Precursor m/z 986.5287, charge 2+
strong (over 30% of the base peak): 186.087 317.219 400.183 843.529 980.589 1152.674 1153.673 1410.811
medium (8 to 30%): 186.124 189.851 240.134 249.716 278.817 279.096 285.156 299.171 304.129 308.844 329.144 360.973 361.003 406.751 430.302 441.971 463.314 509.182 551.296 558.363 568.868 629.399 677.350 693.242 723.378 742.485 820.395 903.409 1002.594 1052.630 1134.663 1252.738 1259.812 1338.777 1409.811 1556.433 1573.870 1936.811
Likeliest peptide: ANVDYASVTAHTIAGAIGIK, almost certain, 99%
Modifications: none; Mass error: +0.2 ppm; Bonds covered: 13 of 19; Protein match: Small ribosomal subunit protein uS3 (rpsC, Q8KAH8); Protein positions: 182-201; Protein's organism: Chlorobaculum tepidum; Precursor neutral mass: 1971.043 Da; Residues whose order the peaks leave open: A1-N2, S7-V8, T9-A10, G15-A16, G18-K20
Peak identities:
- b2, 186.087
- int DY, 279.096
- b3, 285.156
- int GAIG, 299.171
- y3, 317.219
- int NVD, 329.144
- b4, 400.183
- y4, 430.302
- y6, 558.363
- y7, 629.399
- y8, 742.485
- y9, 843.529
- y10, 980.589
- y12-H2O, 1134.663
- y12, 1152.674
- y14, 1338.777
- y15, 1409.811
- y15 M+1, 1410.811

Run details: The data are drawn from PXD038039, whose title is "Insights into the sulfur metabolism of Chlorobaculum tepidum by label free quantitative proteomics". Sample from Chlorobaculum tepidum TLS. The peptides come from proteins digested with trypsin. Fragmentation: HCD.